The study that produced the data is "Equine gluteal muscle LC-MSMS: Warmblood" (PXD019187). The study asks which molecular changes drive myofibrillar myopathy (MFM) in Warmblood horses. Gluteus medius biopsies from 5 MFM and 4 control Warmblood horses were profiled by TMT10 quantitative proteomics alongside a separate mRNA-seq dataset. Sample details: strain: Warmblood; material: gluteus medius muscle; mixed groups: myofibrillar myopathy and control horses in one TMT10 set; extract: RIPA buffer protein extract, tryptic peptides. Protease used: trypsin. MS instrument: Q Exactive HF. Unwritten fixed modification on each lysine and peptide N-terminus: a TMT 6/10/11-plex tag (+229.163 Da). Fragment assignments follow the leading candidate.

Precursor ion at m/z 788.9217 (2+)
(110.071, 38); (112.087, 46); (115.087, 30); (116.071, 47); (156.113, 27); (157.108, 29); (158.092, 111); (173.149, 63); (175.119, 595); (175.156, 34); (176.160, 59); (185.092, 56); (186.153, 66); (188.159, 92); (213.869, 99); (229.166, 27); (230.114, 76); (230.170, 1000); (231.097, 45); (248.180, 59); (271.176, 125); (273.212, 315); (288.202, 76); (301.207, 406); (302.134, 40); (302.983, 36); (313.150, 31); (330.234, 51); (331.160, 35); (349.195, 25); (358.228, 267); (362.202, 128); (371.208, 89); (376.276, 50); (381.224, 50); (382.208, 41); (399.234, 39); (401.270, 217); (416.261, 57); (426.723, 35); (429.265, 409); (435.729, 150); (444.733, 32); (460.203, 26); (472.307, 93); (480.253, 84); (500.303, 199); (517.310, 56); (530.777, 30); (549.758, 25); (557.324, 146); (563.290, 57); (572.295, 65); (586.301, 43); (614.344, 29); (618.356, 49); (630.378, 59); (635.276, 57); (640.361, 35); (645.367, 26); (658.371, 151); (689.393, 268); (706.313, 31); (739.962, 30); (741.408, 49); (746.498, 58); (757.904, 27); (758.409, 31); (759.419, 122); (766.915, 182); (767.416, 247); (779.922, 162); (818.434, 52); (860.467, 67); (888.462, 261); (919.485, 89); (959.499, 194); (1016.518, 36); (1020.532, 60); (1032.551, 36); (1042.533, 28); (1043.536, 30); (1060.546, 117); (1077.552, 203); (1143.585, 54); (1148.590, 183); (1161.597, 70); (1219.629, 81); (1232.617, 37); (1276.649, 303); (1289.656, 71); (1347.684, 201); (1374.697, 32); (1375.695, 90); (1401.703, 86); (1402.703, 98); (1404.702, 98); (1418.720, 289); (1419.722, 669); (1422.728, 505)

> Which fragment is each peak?
| m/z | ion |
|---|---|
| 175.119 | y1 |
| 288.202 | y2 |
| 416.261 | y3 |
| 517.310 | y4 |
| 618.356 | y5 |
| 689.393 | y6 |
| 818.434 | y7 |
| 919.485 | y8 |
| 1020.532 | y9 |
| 1077.552 | y10 |
| 1148.590 | y11 |
| 1219.629 | y12 |
| 1276.649 | y13 |
| 301.207 | b1 |
| 358.228 | b2 |
| 429.265 | b3 |
| 500.303 | b4 |
| 557.324 | b5 |
| 658.371 | b6 |
| 759.419 | b7 |
| 888.462 | b8 |
| 959.499 | b9 |
| 1060.546 | b10 |
| 1161.597 | b11 |
| 1289.656 | b12 |
| 157.108 | y1-H2O |
| 158.092 | y1-NH3 |
| 271.176 | y2-NH3 |
| 399.234 | y3-NH3 |
| 640.361 | b6-H2O |
| 741.408 | b7-H2O |
| 1042.533 | b10-H2O |
| 1143.585 | b11-H2O |
| 273.212 | a1 |
| 330.234 | a2 |
| 401.270 | a3 |
| 472.307 | a4 |
| 630.378 | a6 |
| 860.467 | a8 |
| 1032.551 | a10 |
| 779.922 | precursor-H2O^2 |
| 230.114 | int(TQ) |
| 231.097 | int(TE) |
| 302.134 | int(TEA) |
| 313.150 | int(TTQ-H2O) |
| 331.160 | int(TTQ) |
| 112.087 | immonium R-NH3 |
| 230.170 | whole tag |
| 1043.536 | b10-H2O+i |

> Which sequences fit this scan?
AGAAGTTEATTQLR
Certainty: 0.99

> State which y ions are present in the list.
y1, y2, y3, y4, y5, y6, y7, y8, y9, y10, y11, y12 and y13.

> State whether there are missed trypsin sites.
None were missed.

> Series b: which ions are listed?
b1, b2, b3, b4, b5, b6, b7, b8, b9, b10, b11 and b12.

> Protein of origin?
Basal cell adhesion molecule (BCAM, A0A9L0SUV9), residues 148 to 161.